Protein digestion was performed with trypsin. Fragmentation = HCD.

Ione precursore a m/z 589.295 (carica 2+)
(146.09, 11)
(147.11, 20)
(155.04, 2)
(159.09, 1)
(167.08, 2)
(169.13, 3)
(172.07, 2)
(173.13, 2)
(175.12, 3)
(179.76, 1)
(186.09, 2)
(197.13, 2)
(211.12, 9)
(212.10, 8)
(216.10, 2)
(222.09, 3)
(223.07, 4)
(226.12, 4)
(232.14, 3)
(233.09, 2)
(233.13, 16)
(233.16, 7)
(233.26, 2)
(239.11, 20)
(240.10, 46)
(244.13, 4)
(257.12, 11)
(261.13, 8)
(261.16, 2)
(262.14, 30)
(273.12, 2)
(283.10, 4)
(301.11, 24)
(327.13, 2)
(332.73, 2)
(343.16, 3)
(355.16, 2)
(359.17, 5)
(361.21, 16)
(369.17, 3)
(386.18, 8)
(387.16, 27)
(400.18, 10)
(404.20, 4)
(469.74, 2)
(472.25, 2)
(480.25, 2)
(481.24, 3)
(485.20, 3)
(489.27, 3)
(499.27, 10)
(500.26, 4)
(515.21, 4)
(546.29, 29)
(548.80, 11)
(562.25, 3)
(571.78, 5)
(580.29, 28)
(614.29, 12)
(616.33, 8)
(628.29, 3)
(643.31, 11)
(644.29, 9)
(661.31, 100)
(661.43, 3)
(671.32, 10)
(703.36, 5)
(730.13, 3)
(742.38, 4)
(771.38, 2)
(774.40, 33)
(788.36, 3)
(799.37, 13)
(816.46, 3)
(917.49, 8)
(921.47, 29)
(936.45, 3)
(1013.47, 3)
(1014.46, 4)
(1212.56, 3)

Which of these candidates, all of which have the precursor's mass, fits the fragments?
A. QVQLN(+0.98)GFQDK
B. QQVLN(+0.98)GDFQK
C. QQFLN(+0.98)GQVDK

(C)
Looking at matched b and y ions, we get 3 for A, 4 for B and 10 for C.

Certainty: secure
Assigned peaks:
y1: 147.11
internal GQ: 186.09
b2-18: 239.11
b2-17: 240.10
y2-18: 244.13
b2: 257.12
y2: 262.14
internal N(+0.98)GQ: 301.11
internal QVD: 343.16
y3: 361.21
b3-18: 386.18
b3-17: 387.16
internal N(+0.98)GQV: 400.18
b3: 404.20
y4: 489.27
b4-18: 499.27
y5: 546.29
p-18^2: 580.29
b5-18: 614.29
y6-18: 643.31
y6-17: 644.29
y6: 661.31
b6-18: 671.32
y7: 774.40
b7-18: 799.37
y8: 921.47
b9-18: 1013.47
b9-17: 1014.46